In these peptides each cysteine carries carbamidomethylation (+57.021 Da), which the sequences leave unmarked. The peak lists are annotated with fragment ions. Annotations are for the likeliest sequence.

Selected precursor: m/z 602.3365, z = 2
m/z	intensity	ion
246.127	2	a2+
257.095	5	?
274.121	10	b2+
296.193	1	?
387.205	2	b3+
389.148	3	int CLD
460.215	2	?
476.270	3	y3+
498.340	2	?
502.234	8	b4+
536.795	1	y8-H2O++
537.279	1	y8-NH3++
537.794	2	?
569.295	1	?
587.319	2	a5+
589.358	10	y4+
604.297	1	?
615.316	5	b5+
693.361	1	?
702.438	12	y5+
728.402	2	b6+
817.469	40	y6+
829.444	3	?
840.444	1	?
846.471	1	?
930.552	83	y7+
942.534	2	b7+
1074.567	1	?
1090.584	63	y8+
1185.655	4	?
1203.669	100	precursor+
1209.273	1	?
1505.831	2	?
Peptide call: ICLDILK(hib)DK [90%]
Mods: hydroxyisobutyrylation on K7 | Formula: C53H94N12O17S | Theoretical neutral mass: 1202.6581 Da | Residues whose order the peaks leave open: D8-K9

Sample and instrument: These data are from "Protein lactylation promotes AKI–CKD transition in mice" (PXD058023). This sample is of Mus musculus origin. Recorded for this sample: material: kidney. The proteins had been digested by trypsin. These spectra were measured on timsTOF Pro. The peak lists were processed by MaxQuant, which moves fragments of known charge to their 1+ m/z.